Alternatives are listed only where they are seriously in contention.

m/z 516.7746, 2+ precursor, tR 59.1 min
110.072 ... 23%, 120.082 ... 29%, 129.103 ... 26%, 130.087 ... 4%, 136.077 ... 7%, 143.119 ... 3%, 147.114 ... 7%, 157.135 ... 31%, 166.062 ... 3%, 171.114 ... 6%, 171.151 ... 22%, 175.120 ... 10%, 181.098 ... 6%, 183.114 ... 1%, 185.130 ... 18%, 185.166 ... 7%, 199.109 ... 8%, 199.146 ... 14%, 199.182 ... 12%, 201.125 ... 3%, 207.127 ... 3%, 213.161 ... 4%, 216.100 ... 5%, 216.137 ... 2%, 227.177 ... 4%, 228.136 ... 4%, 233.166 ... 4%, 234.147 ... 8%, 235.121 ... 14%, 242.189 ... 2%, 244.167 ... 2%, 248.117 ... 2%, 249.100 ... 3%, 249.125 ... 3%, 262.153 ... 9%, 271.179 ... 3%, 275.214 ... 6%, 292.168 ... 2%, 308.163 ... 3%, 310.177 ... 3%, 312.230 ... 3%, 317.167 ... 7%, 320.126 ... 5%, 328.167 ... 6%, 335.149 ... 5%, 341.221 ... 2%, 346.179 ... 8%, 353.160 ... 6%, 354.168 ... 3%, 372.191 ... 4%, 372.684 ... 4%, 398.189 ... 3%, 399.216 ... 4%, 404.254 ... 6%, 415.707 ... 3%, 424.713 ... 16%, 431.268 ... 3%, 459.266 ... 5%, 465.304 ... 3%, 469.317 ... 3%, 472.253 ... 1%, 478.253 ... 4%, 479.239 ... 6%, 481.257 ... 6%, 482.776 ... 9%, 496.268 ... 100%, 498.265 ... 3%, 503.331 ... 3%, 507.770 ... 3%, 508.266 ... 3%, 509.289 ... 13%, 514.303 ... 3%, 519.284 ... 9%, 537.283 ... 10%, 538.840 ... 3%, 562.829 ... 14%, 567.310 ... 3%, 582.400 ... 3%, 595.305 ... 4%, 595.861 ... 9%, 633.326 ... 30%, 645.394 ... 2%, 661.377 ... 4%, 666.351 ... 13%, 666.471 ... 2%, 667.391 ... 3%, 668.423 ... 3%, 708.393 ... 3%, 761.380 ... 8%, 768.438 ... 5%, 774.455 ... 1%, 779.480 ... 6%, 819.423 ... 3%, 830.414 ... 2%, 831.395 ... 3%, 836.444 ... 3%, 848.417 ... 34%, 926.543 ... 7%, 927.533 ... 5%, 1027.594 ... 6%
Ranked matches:
#1 ALSQHPHSR - secure, 99%
Formula: C43H69N17O13
Calculated monoisotopic mass: 1031.5261 Da
Bonds covered: 8 of 8
Protein: Protein VAC14 homolog (VAC14, Q08AM6)
Observed mass: 1031.535 Da
Explained peaks:
mz,ion
496.268,y4
848.417,y7
157.135,a2
633.326,y5
110.072,imm H
185.130,b2
424.713,y7(2+)
235.121,int(HP)
509.289,a5
175.120,y1
537.283,b5
262.153,y2
761.380,y6
317.167,y5(2+)
353.160,int(SQH)
481.257,y8(2+)
479.239,y4-NH3
216.100,int(SQ)
335.149,int(SQH-H2O)
372.684,y6-NH3(2+)
399.216,y3
478.253,y4-H2O
372.191,y6-H2O(2+)
831.395,y7-NH3
508.266,p-NH3(2+)
507.770,p-H2O(2+)
201.125,int(LS)
415.707,y7-H2O(2+)
308.163,y5-H2O(2+)
207.127,int(HP-CO)
830.414,y7-H2O
244.167,a3
183.114,int(LS-H2O)
472.253,y8-H2O(2+)

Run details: The sample analysed here came from Homo sapiens. MS/MS fragmentation: HCD.